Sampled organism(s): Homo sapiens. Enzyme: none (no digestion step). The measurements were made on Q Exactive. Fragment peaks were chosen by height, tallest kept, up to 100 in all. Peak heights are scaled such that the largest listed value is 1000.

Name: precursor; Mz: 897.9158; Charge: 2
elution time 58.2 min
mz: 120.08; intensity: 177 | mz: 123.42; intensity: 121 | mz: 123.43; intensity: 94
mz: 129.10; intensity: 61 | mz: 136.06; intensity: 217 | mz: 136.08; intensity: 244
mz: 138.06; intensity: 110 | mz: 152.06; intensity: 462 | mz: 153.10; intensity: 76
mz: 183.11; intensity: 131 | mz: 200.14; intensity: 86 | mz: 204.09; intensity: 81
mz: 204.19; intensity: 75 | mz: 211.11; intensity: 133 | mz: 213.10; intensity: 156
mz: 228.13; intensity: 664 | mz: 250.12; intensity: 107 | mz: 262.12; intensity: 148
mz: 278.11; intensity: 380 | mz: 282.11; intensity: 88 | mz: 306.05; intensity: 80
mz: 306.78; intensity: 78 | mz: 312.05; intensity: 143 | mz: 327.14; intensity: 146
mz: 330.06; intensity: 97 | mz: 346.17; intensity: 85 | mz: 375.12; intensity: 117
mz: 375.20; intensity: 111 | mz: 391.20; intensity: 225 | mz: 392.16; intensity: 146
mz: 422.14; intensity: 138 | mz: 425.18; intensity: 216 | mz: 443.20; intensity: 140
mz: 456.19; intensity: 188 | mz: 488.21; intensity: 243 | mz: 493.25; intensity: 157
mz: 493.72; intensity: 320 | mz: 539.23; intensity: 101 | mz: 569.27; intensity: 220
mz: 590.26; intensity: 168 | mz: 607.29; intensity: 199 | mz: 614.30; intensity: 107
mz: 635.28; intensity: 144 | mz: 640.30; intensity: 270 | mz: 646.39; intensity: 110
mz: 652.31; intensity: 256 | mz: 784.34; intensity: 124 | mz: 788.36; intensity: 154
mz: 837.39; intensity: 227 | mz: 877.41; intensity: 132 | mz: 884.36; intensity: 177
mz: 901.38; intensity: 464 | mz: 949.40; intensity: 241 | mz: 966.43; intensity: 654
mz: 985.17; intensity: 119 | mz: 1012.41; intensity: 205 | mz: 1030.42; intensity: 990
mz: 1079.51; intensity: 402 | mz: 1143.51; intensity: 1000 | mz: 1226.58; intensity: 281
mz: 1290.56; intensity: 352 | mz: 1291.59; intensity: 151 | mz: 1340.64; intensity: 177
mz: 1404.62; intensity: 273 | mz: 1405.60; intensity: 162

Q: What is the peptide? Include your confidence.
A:
1) LNYNFLENM[Oxidation]ALENHG (99%)

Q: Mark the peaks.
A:
imm. F	120.08
imm. Y	136.08
a2	200.14
b2-17	211.11
y2	213.10
b2	228.13
NY-28 internal	250.12
NF internal	262.12
NY internal	278.11
y3	327.14
NFL internal	375.20
b3	391.20
NYN internal	392.16
YNF internal	425.18
y4	456.19
b4-17	488.21
y5	569.27
b5-17	635.28
y6	640.30
b5	652.31
y13(2+)	784.34
y8-64	837.39
b7-17	877.41
y8-17	884.36
y8	901.38
y9-64	966.43
y9-18	1012.41
y9	1030.42
y10-64	1079.51
y10	1143.51
y11-64	1226.58
y11	1290.56
y12	1404.62